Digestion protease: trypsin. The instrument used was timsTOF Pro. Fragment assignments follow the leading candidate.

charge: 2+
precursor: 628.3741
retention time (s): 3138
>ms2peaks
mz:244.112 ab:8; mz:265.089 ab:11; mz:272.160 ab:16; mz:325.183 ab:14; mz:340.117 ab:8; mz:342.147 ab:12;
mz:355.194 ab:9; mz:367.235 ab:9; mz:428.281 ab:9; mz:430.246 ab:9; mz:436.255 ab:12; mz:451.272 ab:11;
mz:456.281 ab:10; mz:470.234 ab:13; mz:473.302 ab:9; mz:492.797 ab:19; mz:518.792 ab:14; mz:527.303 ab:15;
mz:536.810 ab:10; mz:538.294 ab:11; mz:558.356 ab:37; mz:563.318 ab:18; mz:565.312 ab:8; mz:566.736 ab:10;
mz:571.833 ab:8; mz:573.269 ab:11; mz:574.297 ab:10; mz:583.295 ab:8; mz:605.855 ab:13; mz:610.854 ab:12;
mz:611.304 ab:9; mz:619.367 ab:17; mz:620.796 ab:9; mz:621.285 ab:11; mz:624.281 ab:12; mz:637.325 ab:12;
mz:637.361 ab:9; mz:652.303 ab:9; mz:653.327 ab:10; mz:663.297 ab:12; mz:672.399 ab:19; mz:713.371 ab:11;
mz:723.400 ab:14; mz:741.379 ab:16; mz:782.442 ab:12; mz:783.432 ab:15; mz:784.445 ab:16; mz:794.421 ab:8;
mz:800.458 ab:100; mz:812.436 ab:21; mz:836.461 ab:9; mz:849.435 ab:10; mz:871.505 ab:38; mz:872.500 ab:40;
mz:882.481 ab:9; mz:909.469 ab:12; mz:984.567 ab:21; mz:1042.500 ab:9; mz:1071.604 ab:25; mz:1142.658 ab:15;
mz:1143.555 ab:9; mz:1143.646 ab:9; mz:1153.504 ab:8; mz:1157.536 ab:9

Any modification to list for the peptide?
No modification to report.

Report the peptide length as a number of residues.
Residue count: 12.

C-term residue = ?
Lysine [K].

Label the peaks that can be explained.
  558.356 y5
  672.399 y6 +N
  800.458 y7 +Q
  871.505 y8 +A
  436.255 y8²⁺
  984.567 y9 +L
  492.797 y9²⁺
  1071.604 y10 +S
  1142.658 y11 +A
  571.833 y11²⁺
  272.160 b3 +IAS
  456.281 b5 +LA
  812.436 b8 +QNN
  783.432 y7-NH3
  527.303 y10-H2O²⁺
  563.318 y11-NH3²⁺
  367.235 b4-H2O
  794.421 b8-H2O
  619.367 parent-H2O²⁺
  470.234 internal QNNL

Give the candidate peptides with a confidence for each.
IASLAQNNLLAK [0.99]

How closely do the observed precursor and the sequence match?
Using the theoretical m/z of 628.3721, one obtains an error of +3.2 ppm.

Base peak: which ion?
m/z 800.458 is identified as y7, representing the last 7 residues (QNNLLAK), charge 1+.